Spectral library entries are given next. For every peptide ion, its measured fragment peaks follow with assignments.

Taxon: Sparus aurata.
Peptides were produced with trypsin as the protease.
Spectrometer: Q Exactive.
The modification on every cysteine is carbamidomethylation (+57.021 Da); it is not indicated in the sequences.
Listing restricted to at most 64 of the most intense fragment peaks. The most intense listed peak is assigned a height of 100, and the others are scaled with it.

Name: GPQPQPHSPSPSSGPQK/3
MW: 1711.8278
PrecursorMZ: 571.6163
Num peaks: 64
127.087 100 a2
129.066 18
129.103 54 y1-H2O
130.086 28 y1-NH3
133.044 10
140.071 13
147.113 36 y1
155.082 61 b2
157.061 10
157.097 11 int(SP-CO)
171.076 12
172.108 21
175.108 11
185.092 12 int(SP)
187.108 10
198.124 13 int(PQ-CO)
203.103 15
206.013 10
207.125 16 int(PH-CO)
225.098 15 int(HS)
226.119 75 int(PQ)
226.155 11
231.098 15
235.119 82 int(PH)
240.135 12
244.166 90
255.145 10 a3
258.109 18
283.039 12
283.141 20 b3
322.151 19 int(PHS)
337.152 14
341.147 10
350.686 11 y7++
372.224 14 y3
429.249 13 y4
453.727 10
514.311 21
546.271 12
547.266 17 int(PQPHS)
587.290 11 b6-H2O
594.296 28 y12-H2O++
603.299 65
658.822 12 y13-NH3++
698.841 11
700.364 68 y7
706.850 21 y14-H2O++
715.859 34 y14++
742.400 14
762.859 10
765.383 19
771.373 17 y15-NH3++
771.871 19 y15-NH3++ isotope
787.397 16 y8
842.473 11
866.431 32 y9-H2O
884.449 73 y9
897.505 24
943.358 14
950.327 11
953.470 22 y10-H2O
971.481 56 y10
1149.316 10
1205.595 54 y12
Estimated confidence: very high

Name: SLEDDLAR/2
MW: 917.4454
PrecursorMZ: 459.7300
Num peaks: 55
65.597 5
70.066 15
70.759 7
72.082 24
74.593 6
81.595 6
84.045 18 Imm-E-H2O
84.081 8
86.097 58 Imm-L/I
87.056 6
88.040 10 Imm-D
89.782 6
90.345 6
96.304 6
99.028 6
109.634 5
117.027 6
120.081 24
122.501 6
140.865 6
147.113 12
150.730 6
155.118 6
166.086 9
173.122 8
173.129 100 a2
175.119 17 y1
184.543 7
201.123 23 b2
222.226 6
238.634 7
243.108 7
246.156 8 y2
249.165 6
251.658 6
283.041 7
297.103 6
310.659 6
324.018 7
328.706 6
359.240 17 y3
388.096 7
442.264 9
474.267 6 y4
574.978 7
589.295 11 y5
635.991 7
661.323 6
674.245 7
713.200 6
718.338 12 y6
780.110 7
786.218 8
795.494 9
873.514 8
Estimated confidence: very high

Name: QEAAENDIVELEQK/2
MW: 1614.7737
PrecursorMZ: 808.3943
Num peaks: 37
113.263 27
116.332 27
121.834 24
122.763 27
144.405 30
147.112 26 y1
147.682 24
162.638 26
162.731 30
170.554 30
193.760 25
219.604 30
230.113 67 a2
239.477 24
241.081 44 b2-NH3
258.108 69 b2
262.380 30
312.118 59 b3-NH3
329.145 32 b3
396.402 28
413.878 28
419.122 26
497.283 29
517.297 79 y4
576.286 30
602.621 33
646.339 100 y5
658.154 31
745.409 84 y6
799.389 62 precursor-H2O++
868.443 37
1080.959 30
1081.479 36 b10-H2O
1087.555 40 y9
1191.739 34
1218.942 33
1399.178 35
Estimated confidence: very high